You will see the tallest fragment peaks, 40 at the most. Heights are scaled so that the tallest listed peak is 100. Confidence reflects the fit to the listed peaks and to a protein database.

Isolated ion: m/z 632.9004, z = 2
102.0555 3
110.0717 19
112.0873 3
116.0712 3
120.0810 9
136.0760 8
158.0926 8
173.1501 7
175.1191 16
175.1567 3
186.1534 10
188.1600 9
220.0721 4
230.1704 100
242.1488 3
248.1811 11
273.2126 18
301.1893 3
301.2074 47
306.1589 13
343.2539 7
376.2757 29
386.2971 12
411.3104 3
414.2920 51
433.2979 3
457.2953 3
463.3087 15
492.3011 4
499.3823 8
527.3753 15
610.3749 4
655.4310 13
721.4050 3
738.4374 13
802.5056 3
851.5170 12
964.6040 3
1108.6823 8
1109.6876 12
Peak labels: 376.28 = y_1; 463.31 = y_2; 610.37 = y_3; 738.44 = y_4; 851.52 = y_5; 964.60 = y_6; 301.21 = b_1; 414.29 = b_2; 527.38 = b_3; 655.43 = b_4; 802.51 = b_5; 721.41 = y_4-NH3; 273.21 = a_1; 386.30 = a_2; 499.38 = a_3; 242.15 = int(IQ); 120.08 = immonium F; 230.17 = tag ion
Potential peptides:
  (tmt)-ALIQFSK(tmt) (secure)
Elemental formula: C54[13C]8H103N11[15N]2O14
Theoretical neutral mass: 1263.7957 Da
Share of listed intensity explained: 69%
Backbone bonds with an ion: 6 of 6
From protein: Ciliary microtubule inner protein 2B (cimip2b, A2RRW4)
Precursor neutral mass: 1263.786 Da
Residues the ladder does not order: none

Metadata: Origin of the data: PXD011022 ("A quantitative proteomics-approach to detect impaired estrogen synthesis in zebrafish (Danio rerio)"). The sample was taken from Danio rerio. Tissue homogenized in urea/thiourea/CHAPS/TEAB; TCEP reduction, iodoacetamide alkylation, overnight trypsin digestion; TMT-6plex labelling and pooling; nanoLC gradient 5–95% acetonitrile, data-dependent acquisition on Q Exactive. The digest was prepared with trypsin. Mass spectrometer: Q Exactive.